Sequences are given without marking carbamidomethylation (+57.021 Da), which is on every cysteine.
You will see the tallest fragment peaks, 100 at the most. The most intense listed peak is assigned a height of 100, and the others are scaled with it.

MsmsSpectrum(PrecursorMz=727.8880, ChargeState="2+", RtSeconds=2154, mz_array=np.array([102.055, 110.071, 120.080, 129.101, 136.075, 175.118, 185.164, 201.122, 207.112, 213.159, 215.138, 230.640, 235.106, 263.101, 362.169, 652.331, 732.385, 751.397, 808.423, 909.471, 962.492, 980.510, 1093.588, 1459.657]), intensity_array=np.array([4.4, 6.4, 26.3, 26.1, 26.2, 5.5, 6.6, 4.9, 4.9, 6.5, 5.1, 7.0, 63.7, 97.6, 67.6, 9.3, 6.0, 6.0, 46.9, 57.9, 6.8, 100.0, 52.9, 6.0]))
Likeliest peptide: DFVIATGVQYSVR
Estimated probability: 0.99
Alternatives: none found
Molecular formula: C66H103N17O20 | Theoretical neutral mass: 1453.7565 Da | Taxon: Vibrio cholerae | Measured neutral mass: 1453.761 Da | Order taken from the database: D1-F2, Q9-V12
Annotation:
- 980.510: y9+
- 263.101: b2+
- 362.169: b3+
- 235.106: a2+
- 909.471: y8+
- 1093.588: y10+
- 808.423: y7+
- 120.080: immonium F
- 136.075: immonium Y
- 652.331: y5+
- 962.492: y9-H2O+
- 185.164: int VI-CO
- 213.159: int VI
- 751.397: y6+
- 175.118: y1+

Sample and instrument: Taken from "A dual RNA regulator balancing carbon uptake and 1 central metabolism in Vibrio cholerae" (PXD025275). The sample analysed here came from Vibrio cholerae O1 biovar El Tor str. N16961. Co-immunoprecipitation proteomics to identify proteins binding the small protein VcdP in Vibrio cholerae. Wild-type cells carrying an empty vector control or a SPA-tagged VcdP over-expression plasmid were pulled down with anti-FLAG antibody, in three replicates each. Experimental condition: material: cell lysate immunoprecipitate; genotype: wild type with SPA-tagged vcdP over-expression plasmid; treatment: anti-FLAG pull-down; medium: LB; time: mid-log phase. Protease used: trypsin. The instrument was Q Exactive Plus, and the fragmentation method was HCD.